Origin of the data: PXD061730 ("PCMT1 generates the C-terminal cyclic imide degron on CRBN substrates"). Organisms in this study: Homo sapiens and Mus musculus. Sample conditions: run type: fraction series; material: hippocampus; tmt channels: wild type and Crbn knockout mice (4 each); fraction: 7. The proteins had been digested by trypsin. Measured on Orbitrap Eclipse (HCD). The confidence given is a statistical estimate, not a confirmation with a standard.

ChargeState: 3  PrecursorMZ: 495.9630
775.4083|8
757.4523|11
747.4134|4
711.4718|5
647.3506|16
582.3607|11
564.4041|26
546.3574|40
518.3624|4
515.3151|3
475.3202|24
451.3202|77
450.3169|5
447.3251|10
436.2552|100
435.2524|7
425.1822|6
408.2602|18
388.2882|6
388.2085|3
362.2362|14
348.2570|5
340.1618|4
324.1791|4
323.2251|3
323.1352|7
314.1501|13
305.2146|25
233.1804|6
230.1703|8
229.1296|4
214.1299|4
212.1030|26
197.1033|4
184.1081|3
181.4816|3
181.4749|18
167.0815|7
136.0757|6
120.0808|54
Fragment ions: 120.0808 = immonium F, 184.1081 = internal PN-CO, 212.1030 = internal PN, 305.2146 = whole tag, 340.1618 = internal PNQ, 408.2602 = a1, 436.2552 = b1, 451.3202 = y1, 564.4041 = y2, 647.3506 = b3, 711.4718 = y3, 747.4134 = a4, 775.4083 = b4
Best match: [+304.2071]-MPNQFLK[+304.2071] - 98%
Chemical formula: C56[13C]14H114N12[15N]4O16S
Theoretical neutral mass: 1484.8671 Da
Precursor error: +0.1 ppm
Intensity explained: 61%
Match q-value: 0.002
Measured neutral mass: 1484.867 Da
Order taken from the database: P2-N3